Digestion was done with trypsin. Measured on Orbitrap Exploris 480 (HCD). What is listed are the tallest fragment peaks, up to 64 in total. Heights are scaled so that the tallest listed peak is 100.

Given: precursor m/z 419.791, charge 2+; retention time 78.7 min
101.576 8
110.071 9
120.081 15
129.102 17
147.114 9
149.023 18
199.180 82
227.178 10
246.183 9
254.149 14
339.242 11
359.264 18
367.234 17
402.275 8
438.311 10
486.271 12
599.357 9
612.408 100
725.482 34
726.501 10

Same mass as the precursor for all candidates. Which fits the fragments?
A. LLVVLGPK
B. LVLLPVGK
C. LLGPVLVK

C, LLGPVLVK.

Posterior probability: 99%
Peak labels:
129.102: y1-H2O
147.114: y1
199.180: a2
227.178: b2
246.183: y2
254.149: int GPV
359.264: y3
367.234: int LGPV
612.408: y6
725.482: y7